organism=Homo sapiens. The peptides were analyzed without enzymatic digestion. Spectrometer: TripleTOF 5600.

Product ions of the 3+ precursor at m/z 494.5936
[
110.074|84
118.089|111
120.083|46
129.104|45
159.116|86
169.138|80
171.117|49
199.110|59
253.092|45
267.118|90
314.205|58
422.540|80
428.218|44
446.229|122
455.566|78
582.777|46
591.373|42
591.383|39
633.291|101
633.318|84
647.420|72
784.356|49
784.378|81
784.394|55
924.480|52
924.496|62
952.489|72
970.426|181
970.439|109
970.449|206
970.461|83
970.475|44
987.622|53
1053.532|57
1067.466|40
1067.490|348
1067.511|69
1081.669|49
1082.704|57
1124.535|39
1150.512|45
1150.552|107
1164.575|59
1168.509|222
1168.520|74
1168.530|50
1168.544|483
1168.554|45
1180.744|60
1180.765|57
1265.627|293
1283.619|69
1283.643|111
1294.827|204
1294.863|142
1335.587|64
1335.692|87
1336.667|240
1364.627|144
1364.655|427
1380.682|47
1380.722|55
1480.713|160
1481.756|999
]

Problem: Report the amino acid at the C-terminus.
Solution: The residue is valine (V).

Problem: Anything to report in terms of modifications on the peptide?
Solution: No, none to report.

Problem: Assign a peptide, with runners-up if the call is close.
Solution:
* TPWLRDFHDPVV, probability 85%
* something else, probability 15%

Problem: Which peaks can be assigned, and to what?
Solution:
m/z 118.089: y1
m/z 314.205: y3
m/z 1283.643: y10
m/z 1380.722: y11
m/z 199.110: b2
m/z 1053.532: b8
m/z 1168.554: b9
m/z 1265.627: b10
m/z 633.318: b10^2
m/z 1364.655: b11
m/z 1150.552: b9-18
m/z 171.117: a2
m/z 1481.756: p
m/z 110.074: H immonium
m/z 120.083: F immonium

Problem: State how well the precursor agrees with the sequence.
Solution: +8.5 ppm, based on a calculated m/z of 494.5894.

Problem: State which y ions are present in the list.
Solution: y1, y3, y10 and y11.

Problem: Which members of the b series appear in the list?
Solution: b2, b8, b9, b10 and b11.